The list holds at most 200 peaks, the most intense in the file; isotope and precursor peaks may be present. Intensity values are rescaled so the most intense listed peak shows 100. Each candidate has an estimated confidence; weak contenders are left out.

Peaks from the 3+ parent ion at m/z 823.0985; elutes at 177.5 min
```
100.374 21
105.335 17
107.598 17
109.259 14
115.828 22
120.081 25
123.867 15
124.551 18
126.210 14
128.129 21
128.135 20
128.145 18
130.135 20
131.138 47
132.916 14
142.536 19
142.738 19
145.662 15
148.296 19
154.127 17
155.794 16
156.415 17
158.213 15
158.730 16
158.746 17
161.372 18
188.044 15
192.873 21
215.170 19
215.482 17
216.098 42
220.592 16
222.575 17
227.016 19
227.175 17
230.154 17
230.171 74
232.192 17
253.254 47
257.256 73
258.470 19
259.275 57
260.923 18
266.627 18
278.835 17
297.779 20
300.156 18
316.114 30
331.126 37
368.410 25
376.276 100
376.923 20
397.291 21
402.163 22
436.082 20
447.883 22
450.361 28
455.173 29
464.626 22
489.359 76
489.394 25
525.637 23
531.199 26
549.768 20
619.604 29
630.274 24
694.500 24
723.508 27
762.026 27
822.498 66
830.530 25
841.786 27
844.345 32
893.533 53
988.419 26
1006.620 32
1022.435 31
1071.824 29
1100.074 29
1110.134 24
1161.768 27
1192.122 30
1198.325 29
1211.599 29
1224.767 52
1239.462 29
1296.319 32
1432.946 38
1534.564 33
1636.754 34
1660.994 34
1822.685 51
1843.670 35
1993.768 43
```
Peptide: SQDAEVGDGTTSVTLLAGEFLK(tmt)
Confidence in the match: 0.90
Precursor error: +1.8 ppm
Protein: T-complex protein 1 subunit eta (MGAL_10B032682, A0A8B6BET1)
Order not shown by the fragments: S1-Q2, E5-V6, G7-L15, A17-F20
Peak assignments:
y1 376.276
y2 489.359
whole tag 230.171
y6 893.533
reporter 131.138
b2 216.098
b3 331.126
y7 1006.620
F immonium 120.081
b6 630.274
b4 402.163
reporter 128.129
reporter 128.135
reporter 130.135

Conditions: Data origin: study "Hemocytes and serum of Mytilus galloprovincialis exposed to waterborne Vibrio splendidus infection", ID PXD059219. The sample comes from Mytilus galloprovincialis. Hemolymph pools centrifuged into hemocytes and serum; urea/thiourea/CHAPS lysis, acetone precipitation, TCEP/IAA, trypsin digestion; TMT-10plex labelling (5 control, 5 infected), high-pH reversed-phase fractionation into 8 fractions; nanoLC-MS/MS on LTQ-Orbitrap Elite. The sample: run type: fraction series; material: hemocytes; tmt mix: 5 control and 5 Vibrio splendidus infected pools; fraction: high pH fraction 3. Peptides were generated by digestion with trypsin. Instrument of acquisition: LTQ Orbitrap Elite.